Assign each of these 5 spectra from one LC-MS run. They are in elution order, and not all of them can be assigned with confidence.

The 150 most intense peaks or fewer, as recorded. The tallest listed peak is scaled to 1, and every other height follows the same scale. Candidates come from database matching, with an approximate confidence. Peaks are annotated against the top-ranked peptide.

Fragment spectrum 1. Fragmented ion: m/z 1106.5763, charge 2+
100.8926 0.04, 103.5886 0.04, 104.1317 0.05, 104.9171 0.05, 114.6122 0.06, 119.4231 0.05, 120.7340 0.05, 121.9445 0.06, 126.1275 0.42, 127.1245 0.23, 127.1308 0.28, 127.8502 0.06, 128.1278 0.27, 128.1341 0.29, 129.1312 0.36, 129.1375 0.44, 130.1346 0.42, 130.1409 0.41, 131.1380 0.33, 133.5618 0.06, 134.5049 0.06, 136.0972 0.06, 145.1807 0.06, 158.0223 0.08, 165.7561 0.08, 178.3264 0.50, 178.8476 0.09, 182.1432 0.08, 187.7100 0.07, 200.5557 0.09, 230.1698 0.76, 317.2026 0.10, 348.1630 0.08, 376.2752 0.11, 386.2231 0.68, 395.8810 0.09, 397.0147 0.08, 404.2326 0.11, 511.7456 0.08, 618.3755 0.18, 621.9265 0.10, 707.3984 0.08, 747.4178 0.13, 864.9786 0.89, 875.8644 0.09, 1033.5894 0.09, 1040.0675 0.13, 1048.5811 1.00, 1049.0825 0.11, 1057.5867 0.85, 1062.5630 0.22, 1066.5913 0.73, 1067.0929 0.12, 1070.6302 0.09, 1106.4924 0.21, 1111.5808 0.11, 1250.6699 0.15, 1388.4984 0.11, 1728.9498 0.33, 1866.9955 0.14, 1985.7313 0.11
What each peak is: 376.28 is y1 +K(+229.16), 618.38 is y3 +QN, 747.42 is y4 +E, 1062.56 is y7 +SEV, 1728.95 is y11, 864.98 is y11^2+, 317.20 is b1 +(+229.16)-S, 386.22 is b2-98, 1057.59 is prec-98^2+, 230.17 is tag ion, 126.13 is tag reporter, 127.12 is tag reporter, 127.13 is tag reporter, 128.13 is tag reporter, 128.13 is tag reporter, 129.13 is tag reporter, 129.14 is tag reporter, 130.13 is tag reporter, 130.14 is tag reporter, 131.14 is tag reporter
Peptide matches: {"(+229.16)-SS(+79.97)PPK(+229.16)DSEVEQNK(+229.16)": "very high, 99%"}
Mods: a TMT 6/10/11-plex tag on the N-terminus, phosphorylation on S2, a TMT 6/10/11-plex tag on K5 and a TMT 6/10/11-plex tag on K13
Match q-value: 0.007
Protein match: Dystrobrevin alpha (Dtna, Q9D2N4)
Residues: 362-374
Order not fixed by the main ion series: P3-D6, S7-V9, Q11-N12

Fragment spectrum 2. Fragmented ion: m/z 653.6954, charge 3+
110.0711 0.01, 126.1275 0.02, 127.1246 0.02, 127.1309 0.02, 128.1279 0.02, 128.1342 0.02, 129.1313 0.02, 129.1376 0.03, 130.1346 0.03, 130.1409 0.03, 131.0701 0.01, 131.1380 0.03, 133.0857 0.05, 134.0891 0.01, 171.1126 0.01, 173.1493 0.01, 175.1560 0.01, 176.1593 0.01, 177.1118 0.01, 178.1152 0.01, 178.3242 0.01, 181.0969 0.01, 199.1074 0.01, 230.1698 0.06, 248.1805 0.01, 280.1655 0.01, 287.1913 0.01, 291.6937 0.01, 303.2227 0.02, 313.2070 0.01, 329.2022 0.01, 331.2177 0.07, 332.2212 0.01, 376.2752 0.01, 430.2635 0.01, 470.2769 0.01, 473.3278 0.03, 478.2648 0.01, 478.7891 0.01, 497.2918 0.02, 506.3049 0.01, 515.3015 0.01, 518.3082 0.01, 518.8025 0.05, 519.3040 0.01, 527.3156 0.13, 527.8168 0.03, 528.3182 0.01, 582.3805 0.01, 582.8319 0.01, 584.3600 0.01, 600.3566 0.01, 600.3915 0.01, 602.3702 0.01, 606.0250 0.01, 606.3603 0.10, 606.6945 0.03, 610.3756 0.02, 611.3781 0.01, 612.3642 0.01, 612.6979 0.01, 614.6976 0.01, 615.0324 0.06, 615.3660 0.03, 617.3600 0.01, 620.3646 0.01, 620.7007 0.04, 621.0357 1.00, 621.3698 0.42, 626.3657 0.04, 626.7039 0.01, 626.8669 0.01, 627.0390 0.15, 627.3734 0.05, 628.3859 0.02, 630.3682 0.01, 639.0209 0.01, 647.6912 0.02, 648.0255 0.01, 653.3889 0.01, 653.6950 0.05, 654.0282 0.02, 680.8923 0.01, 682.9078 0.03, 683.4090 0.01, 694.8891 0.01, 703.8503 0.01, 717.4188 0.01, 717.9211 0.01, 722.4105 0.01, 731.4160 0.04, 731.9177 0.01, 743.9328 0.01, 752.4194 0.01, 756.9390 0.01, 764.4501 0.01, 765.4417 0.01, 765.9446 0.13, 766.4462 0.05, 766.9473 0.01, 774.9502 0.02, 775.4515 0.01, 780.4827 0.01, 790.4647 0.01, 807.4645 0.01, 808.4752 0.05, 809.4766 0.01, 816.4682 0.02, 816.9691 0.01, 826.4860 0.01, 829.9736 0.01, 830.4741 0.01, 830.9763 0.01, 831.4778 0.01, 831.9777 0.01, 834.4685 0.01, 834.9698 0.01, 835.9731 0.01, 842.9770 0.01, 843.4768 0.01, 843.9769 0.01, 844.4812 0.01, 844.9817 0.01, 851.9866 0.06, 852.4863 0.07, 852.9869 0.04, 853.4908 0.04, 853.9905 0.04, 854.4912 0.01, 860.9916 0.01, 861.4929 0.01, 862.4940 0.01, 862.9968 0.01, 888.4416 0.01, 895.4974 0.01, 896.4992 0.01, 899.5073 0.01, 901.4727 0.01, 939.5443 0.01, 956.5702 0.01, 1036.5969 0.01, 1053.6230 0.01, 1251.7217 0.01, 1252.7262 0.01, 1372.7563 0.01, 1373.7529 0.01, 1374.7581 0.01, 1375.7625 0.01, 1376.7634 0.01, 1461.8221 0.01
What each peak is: 376.28 is y1 +K(+229.16), 473.33 is y2 +P, 602.37 is y3 +E, 430.26 is y5^2+ +TR, 956.57 is y6 +P, 478.79 is y6^2+, 1053.62 is y7 +P, 527.32 is y7^2+, 1251.72 is y9 +PT, 626.37 is y9^2+, 682.91 is y10^2+ +L, 331.22 is b1 +(+229.16)-T, 584.36 is y3-18, 939.54 is y6-17, 470.28 is y6-17^2+, 1036.60 is y7-17, 518.31 is y7-18^2+, 518.80 is y7-17^2+, 617.36 is y9-18^2+, 717.42 is y11-98^2+, 765.94 is y12-98^2+, 497.29 is b3-98, 610.38 is b4-98, 808.48 is b6-98, 888.44 is b6-18, 630.37 is b10-98^2+, 694.89 is b11-98^2+, 303.22 is a1, 621.04 is prec-98^3+, 647.69 is prec-18^3+, 653.70 is prec^3+, 171.11 is internal PT-28, 181.10 is internal PT-18, 199.11 is internal PT, 230.17 is tag ion, 126.13 is tag reporter, 127.12 is tag reporter, 127.13 is tag reporter, 128.13 is tag reporter, 128.13 is tag reporter, 129.13 is tag reporter, 129.14 is tag reporter, 130.13 is tag reporter, 130.14 is tag reporter, 131.14 is tag reporter, 332.22 is b1 isotope, 519.30 is y7-17^2+ isotope, 527.82 is y7^2+ isotope, 528.32 is y7^2+ 2nd isotope, 611.38 is b4-98 isotope, 621.37 is prec-98^3+ isotope, 626.87 is y9^2+ isotope, 648.03 is prec-18^3+ isotope, 654.03 is prec^3+ isotope, 683.41 is y10^2+ isotope, 717.92 is y11-98^2+ isotope, 766.45 is y12-98^2+ isotope, 766.95 is y12-98^2+ 2nd isotope, 809.48 is b6-98 isotope, 1252.73 is y9 isotope
Peptide matches: {"(+229.16)-TPS(+79.97)LPTPPTREPK(+229.16)": "moderate, 75%", "(+229.16)-TPSLPT(+79.97)PPTREPK(+229.16)": "very low, 20%"}
These differ only in where the modification sits.
Protein match: Microtubule-associated protein tau (Mapt, P10637)
Residues: 504-516

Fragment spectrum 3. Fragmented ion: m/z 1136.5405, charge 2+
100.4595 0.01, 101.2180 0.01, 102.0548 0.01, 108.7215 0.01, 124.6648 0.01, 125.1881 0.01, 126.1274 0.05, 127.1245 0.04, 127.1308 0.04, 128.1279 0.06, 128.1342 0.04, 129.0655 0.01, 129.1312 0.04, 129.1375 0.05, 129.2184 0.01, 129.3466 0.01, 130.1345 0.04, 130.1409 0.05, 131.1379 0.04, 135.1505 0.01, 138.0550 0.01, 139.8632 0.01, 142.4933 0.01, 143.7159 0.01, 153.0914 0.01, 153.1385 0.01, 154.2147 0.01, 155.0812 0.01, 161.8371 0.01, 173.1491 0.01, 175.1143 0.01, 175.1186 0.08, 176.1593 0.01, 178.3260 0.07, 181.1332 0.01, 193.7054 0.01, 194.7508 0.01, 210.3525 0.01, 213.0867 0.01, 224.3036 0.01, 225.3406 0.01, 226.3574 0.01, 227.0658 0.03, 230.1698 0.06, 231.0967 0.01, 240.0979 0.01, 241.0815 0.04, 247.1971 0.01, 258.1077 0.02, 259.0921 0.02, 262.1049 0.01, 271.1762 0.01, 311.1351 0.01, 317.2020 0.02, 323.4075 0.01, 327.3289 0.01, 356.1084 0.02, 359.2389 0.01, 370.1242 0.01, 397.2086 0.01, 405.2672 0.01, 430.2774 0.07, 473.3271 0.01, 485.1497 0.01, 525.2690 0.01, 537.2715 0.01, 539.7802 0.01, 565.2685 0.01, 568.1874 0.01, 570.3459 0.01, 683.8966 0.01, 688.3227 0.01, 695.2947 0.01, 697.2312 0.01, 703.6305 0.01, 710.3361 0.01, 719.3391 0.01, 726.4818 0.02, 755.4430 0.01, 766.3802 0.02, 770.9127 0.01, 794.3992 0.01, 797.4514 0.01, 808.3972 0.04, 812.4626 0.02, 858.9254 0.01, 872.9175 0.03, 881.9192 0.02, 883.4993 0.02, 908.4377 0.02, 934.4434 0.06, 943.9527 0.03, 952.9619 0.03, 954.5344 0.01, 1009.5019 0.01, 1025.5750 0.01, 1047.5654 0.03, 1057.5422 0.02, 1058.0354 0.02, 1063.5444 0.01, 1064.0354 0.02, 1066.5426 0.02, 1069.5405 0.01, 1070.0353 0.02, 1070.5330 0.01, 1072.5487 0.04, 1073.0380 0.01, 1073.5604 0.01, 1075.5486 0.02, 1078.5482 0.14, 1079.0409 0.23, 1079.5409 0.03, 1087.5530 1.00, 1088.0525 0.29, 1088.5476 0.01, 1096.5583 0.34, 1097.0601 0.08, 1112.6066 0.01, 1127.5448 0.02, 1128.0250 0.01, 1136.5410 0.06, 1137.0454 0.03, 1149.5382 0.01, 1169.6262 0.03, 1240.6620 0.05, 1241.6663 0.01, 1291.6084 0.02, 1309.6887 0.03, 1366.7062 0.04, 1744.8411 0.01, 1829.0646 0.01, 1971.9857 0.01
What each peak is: 175.12 is y1 +R, 359.24 is y3 +AI, 430.28 is y4 +A, 755.44 is y7 +PVE, 812.46 is y8 +G, 883.50 is y9 +A, 954.53 is y10 +A, 1025.58 is y11 +A, 1112.61 is y12 +S, 1169.63 is y13 +G, 1240.66 is y14 +A, 317.20 is b1 +(+229.16)-S, 565.27 is b3 +C(+45.99)V, 808.40 is b5 +SR, 695.29 is b12^2+, 271.18 is y2-17, 1309.69 is y15-98, 1366.71 is y16-98, 934.44 is b7-98, 1149.54 is b10-98, 1291.61 is b12-98, 710.34 is b14-98^2+, 1744.84 is b17-98, 872.92 is b17-98^2+, 908.44 is b18-98^2+, 943.95 is b19-98^2+, 537.27 is a3, 1087.55 is prec-98^2+, 1127.54 is prec-18^2+, 1128.03 is prec-17^2+, 1136.54 is prec^2+, 129.07 is internal AG, 155.08 is internal GP, 397.21 is internal PVEA, 102.05 is E immonium, 230.17 is tag ion, 126.13 is tag reporter, 127.12 is tag reporter, 127.13 is tag reporter, 128.13 is tag reporter, 128.13 is tag reporter, 129.13 is tag reporter, 129.14 is tag reporter, 130.13 is tag reporter, 130.14 is tag reporter, 131.14 is tag reporter, 1088.05 is prec-98^2+ isotope, 1088.55 is prec-98^2+ 2nd isotope, 1137.05 is prec^2+ isotope, 1241.67 is y14 isotope
Peptide matches: {"(+229.16)-SC(+45.99)VSRGS(+79.97)AGSAAAGPVEAAIR": "very high, 98%"}
Mods: a TMT 6/10/11-plex tag on the N-terminus, methylthio (MMTS) blocking on C2 and phosphorylation on S7
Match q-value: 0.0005
Protein match: BolA-like protein 1 (Bola1, Q9D8S9)
Residues: 17-37
Order not fixed by the main ion series: C2-V3, S4-R5, G6-S7, P15-E17, A19-I20

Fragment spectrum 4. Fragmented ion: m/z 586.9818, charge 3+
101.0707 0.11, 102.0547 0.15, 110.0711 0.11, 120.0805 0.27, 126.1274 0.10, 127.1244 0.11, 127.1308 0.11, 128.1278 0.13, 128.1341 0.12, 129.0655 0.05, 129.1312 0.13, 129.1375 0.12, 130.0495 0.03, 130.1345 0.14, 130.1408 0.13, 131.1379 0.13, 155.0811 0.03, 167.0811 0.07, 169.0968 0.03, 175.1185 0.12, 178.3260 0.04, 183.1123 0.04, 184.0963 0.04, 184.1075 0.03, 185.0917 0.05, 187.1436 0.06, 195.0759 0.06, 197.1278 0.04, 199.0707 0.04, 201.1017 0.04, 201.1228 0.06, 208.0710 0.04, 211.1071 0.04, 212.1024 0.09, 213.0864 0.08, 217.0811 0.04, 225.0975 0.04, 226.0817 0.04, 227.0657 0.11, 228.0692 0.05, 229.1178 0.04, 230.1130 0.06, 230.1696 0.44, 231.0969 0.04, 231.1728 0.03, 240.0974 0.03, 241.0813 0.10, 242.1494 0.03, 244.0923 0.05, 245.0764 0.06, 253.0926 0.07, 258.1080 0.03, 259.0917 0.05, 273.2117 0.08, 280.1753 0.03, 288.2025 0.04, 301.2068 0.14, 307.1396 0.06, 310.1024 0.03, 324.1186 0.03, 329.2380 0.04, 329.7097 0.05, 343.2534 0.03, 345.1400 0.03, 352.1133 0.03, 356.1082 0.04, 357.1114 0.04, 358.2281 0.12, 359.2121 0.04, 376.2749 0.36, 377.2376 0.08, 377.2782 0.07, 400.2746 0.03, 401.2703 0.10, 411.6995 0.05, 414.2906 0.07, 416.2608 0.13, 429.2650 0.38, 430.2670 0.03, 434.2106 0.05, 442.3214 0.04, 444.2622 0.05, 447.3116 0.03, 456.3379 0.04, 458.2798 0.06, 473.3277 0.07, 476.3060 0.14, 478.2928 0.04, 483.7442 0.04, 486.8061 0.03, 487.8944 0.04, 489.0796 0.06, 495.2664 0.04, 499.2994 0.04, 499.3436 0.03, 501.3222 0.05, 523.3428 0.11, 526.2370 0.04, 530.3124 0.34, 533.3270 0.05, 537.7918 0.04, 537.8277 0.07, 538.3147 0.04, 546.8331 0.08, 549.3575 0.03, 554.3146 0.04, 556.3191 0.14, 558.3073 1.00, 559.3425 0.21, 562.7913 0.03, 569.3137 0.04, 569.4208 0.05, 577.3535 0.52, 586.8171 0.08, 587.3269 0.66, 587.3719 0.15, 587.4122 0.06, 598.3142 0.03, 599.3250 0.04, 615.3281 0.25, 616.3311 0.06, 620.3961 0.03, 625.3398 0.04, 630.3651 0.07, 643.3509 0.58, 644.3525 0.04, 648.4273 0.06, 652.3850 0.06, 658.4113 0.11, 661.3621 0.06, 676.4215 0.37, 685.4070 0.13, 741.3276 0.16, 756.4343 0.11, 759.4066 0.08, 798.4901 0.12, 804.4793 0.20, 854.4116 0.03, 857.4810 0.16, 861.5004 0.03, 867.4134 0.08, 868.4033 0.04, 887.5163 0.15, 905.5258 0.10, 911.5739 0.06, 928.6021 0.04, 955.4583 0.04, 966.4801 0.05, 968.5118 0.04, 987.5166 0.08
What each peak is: 175.12 is y1 +R, 288.20 is y2 +L, 416.26 is y4 +GA, 741.33 is y7 +SGT(+79.97), 854.41 is y8 +I, 955.46 is y9 +T, 377.24 is b1 +(+229.16)-F, 476.31 is b2 +V, 577.35 is b3 +T, 676.42 is b4 +V, 804.48 is b5 +Q, 905.53 is b6 +T, 499.30 is y5-98, 556.32 is y6-98, 643.35 is y7-98, 756.43 is y8-98, 857.48 is y9-98, 559.34 is b3-18, 658.41 is b4-18, 887.52 is b6-18, 549.36 is a3, 648.43 is a4, 242.15 is internal GAL, 101.07 is Q immonium, 120.08 is F immonium, 230.17 is tag ion, 126.13 is tag reporter, 127.12 is tag reporter, 127.13 is tag reporter, 128.13 is tag reporter, 128.13 is tag reporter, 129.13 is tag reporter, 129.14 is tag reporter, 130.13 is tag reporter, 130.14 is tag reporter, 131.14 is tag reporter, 231.17 is tag ion isotope, 644.35 is y7-98 isotope
Peptide matches: {"(+229.16)-FVTVQTISGT(+79.97)GALR": "very high, 98%"}
Mods: a TMT 6/10/11-plex tag on the N-terminus and phosphorylation on T10
Protein match: Aspartate aminotransferase, mitochondrial (Got2, P05202)
Residues: 126-139
Order not fixed by the main ion series: S8-T10, G11-A12

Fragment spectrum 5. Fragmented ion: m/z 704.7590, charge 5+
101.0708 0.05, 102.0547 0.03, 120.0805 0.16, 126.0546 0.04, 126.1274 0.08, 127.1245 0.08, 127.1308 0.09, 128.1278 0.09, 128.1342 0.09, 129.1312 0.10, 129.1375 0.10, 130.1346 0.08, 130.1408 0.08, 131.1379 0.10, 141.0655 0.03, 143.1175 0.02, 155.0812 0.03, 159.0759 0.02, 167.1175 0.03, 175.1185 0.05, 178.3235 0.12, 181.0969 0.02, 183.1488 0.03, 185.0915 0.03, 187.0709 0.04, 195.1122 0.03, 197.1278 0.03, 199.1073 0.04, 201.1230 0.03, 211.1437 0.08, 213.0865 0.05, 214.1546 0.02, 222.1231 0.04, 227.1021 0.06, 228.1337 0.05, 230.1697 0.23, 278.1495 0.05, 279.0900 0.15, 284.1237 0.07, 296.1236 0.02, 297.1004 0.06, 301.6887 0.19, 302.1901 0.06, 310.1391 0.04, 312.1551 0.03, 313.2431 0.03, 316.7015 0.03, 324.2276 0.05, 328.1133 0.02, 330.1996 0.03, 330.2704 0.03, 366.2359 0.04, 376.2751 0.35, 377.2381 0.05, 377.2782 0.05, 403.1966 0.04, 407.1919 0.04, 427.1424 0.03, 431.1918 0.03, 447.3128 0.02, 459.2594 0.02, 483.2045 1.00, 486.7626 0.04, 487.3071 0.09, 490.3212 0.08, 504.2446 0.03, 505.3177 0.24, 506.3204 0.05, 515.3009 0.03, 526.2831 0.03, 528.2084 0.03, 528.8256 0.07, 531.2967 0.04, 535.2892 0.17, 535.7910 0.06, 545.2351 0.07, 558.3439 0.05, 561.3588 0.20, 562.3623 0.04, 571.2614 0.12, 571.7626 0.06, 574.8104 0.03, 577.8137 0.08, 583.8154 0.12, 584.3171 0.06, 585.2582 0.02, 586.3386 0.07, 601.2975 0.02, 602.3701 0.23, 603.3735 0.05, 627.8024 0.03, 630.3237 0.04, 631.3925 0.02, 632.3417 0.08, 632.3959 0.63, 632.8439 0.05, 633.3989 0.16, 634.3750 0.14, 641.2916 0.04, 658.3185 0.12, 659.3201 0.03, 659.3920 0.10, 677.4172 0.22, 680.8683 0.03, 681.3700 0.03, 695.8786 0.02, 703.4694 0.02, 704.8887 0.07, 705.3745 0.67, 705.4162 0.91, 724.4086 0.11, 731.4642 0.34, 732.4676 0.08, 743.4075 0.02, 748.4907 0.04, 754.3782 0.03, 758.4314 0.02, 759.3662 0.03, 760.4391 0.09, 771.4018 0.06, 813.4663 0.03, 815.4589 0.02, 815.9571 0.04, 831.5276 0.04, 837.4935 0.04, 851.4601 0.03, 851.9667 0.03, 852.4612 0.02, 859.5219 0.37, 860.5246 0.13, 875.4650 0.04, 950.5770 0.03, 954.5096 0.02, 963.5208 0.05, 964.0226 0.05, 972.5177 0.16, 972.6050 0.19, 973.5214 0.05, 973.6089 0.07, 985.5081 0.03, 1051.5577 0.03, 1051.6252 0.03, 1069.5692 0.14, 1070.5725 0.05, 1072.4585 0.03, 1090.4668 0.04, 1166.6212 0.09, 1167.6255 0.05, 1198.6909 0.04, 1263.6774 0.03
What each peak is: 376.28 is y1 +K(+229.16), 505.32 is y2 +E, 602.37 is y3 +P, 301.69 is y3^2+, 659.39 is y4 +G, 330.20 is y4^2+, 760.44 is y5 +T, 875.47 is y6 +D, 972.52 is y7 +P, 486.76 is y7^2+, 1069.57 is y8 +P, 535.29 is y8^2+, 1166.62 is y9 +P, 583.82 is y9^2+, 1263.68 is y10 +P, 632.34 is y10^2+, 680.87 is y11^2+ +P, 377.24 is b1 +(+229.16)-F, 490.32 is b2 +L, 561.36 is b3 +A, 632.40 is b4 +A, 731.46 is b5 +V, 859.52 is b6 +Q, 972.61 is b7 +L, 1198.69 is b9 +PE, 487.31 is y2-18, 743.41 is y5-17, 954.51 is y7-18, 1051.56 is y8-18, 526.28 is y8-18^2+, 574.81 is y9-18^2+, 703.47 is a5, 831.53 is a6, 141.07 is internal TG-18, 155.08 is internal GP, 159.08 is internal TG, 167.12 is internal PP-28, 183.15 is internal LP-28, 185.09 is internal PD-28, 187.07 is internal EG, 195.11 is internal PP, 199.11 is internal PE-28, 211.14 is internal LP, 213.09 is internal PD, 227.10 is internal PE, 228.13 is internal VQ, 284.12 is internal PEG, 310.14 is internal PPD, 407.19 is internal PPPD, 431.19 is internal PEGF, 504.24 is internal PPPPD, 545.24 is internal PEGFN, 601.30 is internal PPPPPD, 658.32 is internal PEGFNL, 101.07 is Q immonium, 102.05 is E immonium, 120.08 is F immonium, 230.17 is tag ion, 126.13 is tag reporter, 127.12 is tag reporter, 127.13 is tag reporter, 128.13 is tag reporter, 128.13 is tag reporter, 129.13 is tag reporter, 129.14 is tag reporter, 130.13 is tag reporter, 130.14 is tag reporter, 131.14 is tag reporter, 302.19 is y3^2+ isotope, 377.28 is y1 isotope, 506.32 is y2 isotope, 535.79 is y8^2+ isotope, 562.36 is b3 isotope, 584.32 is y9^2+ isotope, 603.37 is y3 isotope, 632.84 is y10^2+ isotope, 633.40 is b4 isotope, 659.32 is internal PEGFNL isotope, 681.37 is y11^2+ isotope, 732.47 is b5 isotope, 860.52 is b6 isotope, 973.52 is y7 isotope, 973.61 is b7 isotope, 1070.57 is y8 isotope, 1167.63 is y9 isotope
Peptide matches: {"(+229.16)-FLAAVQLPEGFNLLC(+45.99)ST(+79.97)PPPPPDTGPEK(+229.16)": "moderate, 65%", "(+229.16)-FLAAVQLPEGFNLLC(+45.99)S(+79.97)TPPPPPDTGPEK(+229.16)": "very low, 30%"}
These differ only in where the modification sits.
Protein match: Rho guanine nucleotide exchange factor 17 (Arhgef17, Q80U35)
Residues: 1969-1996

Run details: The material is from Mus musculus. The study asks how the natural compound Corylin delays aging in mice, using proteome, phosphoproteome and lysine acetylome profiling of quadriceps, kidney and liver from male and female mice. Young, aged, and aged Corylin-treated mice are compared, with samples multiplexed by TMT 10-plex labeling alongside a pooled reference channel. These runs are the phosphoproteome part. Conditions of this sample: strain: C57BL/6J; material: quadriceps muscle; extract: TiO2 phosphopeptide enrichment (acetyl-lysine flow-through); sex: female; mixed groups: young, aged, aged + Corylin, pooled reference. Protease for the digest: trypsin. Run on Orbitrap Fusion Lumos.